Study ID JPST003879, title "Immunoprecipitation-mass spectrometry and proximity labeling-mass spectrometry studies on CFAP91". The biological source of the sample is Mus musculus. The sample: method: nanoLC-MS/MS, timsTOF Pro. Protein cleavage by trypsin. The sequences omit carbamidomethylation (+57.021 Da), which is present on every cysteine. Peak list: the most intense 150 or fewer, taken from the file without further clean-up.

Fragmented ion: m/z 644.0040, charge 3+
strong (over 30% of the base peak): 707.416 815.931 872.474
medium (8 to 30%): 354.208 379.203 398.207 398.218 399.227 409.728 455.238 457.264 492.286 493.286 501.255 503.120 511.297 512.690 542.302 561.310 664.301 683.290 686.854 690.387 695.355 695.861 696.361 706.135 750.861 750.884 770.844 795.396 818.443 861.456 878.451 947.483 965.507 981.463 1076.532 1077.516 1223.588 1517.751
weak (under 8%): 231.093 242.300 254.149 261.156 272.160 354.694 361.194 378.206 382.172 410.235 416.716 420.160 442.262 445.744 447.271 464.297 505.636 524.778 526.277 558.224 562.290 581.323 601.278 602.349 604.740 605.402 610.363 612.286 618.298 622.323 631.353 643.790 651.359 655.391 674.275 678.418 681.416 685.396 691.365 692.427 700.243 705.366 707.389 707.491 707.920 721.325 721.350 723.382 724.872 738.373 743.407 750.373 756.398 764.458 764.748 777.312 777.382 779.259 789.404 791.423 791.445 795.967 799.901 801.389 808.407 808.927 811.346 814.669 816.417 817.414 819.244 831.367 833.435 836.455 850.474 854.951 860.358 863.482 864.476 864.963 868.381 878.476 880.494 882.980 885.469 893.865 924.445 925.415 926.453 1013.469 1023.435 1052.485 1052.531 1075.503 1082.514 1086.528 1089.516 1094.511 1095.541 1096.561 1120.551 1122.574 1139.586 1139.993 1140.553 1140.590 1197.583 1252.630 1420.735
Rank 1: GELIQHISSEEPVLHNK 0.99
Formula: C84H136N24O28
Theoretical neutral mass: 1928.9956 Da
Intensity explained: 44%
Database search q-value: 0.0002
Taxon: Mus musculus
Neutral mass: 1928.990 Da
Annotation:
m/z 261.16: y2
m/z 272.16: a3
m/z 354.21: y6 2+
m/z 398.22: y3
m/z 409.73: y7-H2O 2+
m/z 447.27: PVLH internal
m/z 493.29: y4-H2O
m/z 511.30: y4
m/z 561.31: PVLHN internal
m/z 610.36: y5
m/z 686.85: y12-NH3 2+
m/z 690.39: y6-NH3
m/z 695.36: y12 2+
m/z 695.86: y12 2+ M+1
m/z 696.36: y12 2+ M+2
m/z 707.42: y6
m/z 750.37: y13-H2O 2+
m/z 750.88: y13-NH3 2+
m/z 791.45: b7
m/z 815.93: y14 2+
m/z 818.44: y7-H2O
m/z 836.46: y7
m/z 850.47: a8
m/z 861.46: b8-NH3
m/z 863.48: y15-H2O 2+
m/z 872.47: y15 2+
m/z 878.48: b8
m/z 947.48: b9-H2O
m/z 965.51: b9
m/z 1052.53: y9
m/z 1076.53: b10-H2O
m/z 1077.52: b10-NH3
m/z 1139.59: y10
m/z 1140.59: y10 M+1
m/z 1223.59: b11
m/z 1252.63: y11
m/z 1517.75: y13